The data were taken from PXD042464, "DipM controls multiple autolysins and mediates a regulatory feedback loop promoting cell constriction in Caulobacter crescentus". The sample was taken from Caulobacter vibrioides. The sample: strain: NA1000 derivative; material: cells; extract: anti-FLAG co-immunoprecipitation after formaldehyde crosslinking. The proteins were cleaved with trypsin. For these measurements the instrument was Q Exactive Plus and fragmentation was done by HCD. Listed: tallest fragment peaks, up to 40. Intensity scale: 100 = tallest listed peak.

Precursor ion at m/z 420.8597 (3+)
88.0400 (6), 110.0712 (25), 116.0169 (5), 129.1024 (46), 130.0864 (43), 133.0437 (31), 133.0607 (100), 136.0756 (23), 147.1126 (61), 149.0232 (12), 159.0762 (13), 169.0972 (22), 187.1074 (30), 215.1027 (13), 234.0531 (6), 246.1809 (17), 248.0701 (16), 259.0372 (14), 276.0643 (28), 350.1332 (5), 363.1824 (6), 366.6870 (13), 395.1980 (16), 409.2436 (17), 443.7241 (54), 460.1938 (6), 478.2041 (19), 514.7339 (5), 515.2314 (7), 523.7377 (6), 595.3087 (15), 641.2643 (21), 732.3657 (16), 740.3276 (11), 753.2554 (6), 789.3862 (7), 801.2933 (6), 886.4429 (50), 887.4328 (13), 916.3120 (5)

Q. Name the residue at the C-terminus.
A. Lysine (K)

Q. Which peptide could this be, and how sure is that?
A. VDC[Carbamidomethyl]PGHADYVK
ID confidence: 0.99
Not ruled out: none in contention

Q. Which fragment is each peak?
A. 147.11 [y1], 443.72 [y8 2+], 886.44 [y8], 129.10 [y1-H2O], 130.09 [y1-NH3], 133.04 [imm(C(cam))], 187.11 [a2], 276.06 [int(DC[Carbamidomethyl])], 110.07 [imm(H)], 136.08 [imm(Y)], 641.26 [int(PGHADY)], 478.20 [int(PGHAD)], 409.24 [y3], 246.18 [y2], 395.20 [y7 2+], 248.07 [int(DC[Carbamidomethyl]-CO)], 732.37 [y6], 595.31 [y5], 215.10 [b2], 366.69 [y6 2+], 789.39 [y7], 515.23 [y9-NH3 2+], 523.74 [y9 2+], 88.04 [imm(D)], 514.73 [y9-H2O 2+], 350.13 [int(ADY)]

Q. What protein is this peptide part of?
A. Elongation factor Tu (tufA, Q99QM0), residues 80 to 90.

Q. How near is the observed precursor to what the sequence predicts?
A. The mass error is -2.5 ppm, as the calculated m/z is 420.8608.

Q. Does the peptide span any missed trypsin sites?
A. The peptide contains none.

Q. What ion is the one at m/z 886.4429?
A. The peak at m/z 886.4429 comes from y8, that is, the last 8 residues (PGHADYVK), charge 1+.